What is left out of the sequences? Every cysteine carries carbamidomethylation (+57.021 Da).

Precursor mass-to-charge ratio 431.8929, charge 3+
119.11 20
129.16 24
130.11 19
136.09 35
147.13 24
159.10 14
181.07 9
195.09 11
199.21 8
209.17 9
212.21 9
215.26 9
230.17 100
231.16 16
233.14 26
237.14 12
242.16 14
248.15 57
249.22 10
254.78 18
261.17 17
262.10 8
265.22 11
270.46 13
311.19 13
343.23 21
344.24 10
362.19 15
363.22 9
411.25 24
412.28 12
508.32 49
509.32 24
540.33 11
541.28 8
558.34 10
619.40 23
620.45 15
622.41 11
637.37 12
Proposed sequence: TQIQSVEPYTK (very high, 99%)
PTMs: none; Chemical formula: C57H92N14O20; Theoretical neutral mass: 1292.6612 Da; Precursor mass error: -3.4 ppm; Share of listed intensity explained: 51%; Bond coverage: 8 of 10; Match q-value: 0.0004; Species: Homo sapiens; Residues whose order the peaks leave open: T1-Q2, Q4-S5
Peak assignments: y1-H2O (129.16), imm(Y) (136.09), y1 (147.13), b2 (230.17), y2 (248.15), y4++ (254.78), b3 (343.23), y3 (411.25), y4 (508.32), b5-H2O (540.33), b5 (558.34), y5 (637.37)

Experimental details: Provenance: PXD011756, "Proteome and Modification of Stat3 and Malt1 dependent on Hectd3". Organism: Homo sapiens. Conditions of this sample: strain: HEK293T; material: cells; treatment: Xpress-Hectd3 co-transfection; bait: Flag-Stat3 with HA-ubiquitin; extract: anti-Flag immunoprecipitation. Protease for the digest: trypsin. Data were collected with HCD fragmentation on LTQ FT. Fragments were measured at unit resolution, so match them within 0.5 m/z.